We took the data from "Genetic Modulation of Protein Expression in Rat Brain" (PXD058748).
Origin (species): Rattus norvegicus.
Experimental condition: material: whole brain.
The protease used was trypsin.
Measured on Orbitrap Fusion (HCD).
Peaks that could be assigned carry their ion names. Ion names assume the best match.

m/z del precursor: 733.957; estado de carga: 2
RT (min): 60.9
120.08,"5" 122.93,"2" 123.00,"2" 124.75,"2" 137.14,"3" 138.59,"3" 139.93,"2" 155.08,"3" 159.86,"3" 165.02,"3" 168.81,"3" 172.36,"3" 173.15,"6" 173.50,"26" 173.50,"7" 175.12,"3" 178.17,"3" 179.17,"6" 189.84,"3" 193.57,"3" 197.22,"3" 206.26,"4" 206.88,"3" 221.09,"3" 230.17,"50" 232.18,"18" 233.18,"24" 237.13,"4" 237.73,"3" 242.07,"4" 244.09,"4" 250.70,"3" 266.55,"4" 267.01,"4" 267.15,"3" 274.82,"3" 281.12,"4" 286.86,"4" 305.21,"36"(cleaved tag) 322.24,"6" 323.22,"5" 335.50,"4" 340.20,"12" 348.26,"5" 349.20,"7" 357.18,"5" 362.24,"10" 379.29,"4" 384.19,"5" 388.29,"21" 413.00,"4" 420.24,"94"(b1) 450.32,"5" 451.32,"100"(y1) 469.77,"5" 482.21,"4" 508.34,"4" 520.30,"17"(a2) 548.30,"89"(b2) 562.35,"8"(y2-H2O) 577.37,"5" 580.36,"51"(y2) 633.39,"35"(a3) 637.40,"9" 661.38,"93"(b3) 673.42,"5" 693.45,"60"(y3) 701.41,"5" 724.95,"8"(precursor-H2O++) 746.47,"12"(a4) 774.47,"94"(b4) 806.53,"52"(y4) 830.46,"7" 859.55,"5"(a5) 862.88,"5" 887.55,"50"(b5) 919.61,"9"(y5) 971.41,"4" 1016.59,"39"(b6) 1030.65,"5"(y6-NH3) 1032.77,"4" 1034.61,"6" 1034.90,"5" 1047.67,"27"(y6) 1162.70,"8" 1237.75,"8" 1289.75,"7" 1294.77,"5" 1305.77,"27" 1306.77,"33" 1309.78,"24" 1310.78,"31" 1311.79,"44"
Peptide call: [+304.2071]-DQILLEK[+304.2071]
Reliability: 50%
Other contenders: [+304.2071]-DQLLLEK[+304.2071] - 50%
Leucine and isoleucine cannot be told apart here.
Precursor neutral mass: 1465.899 Da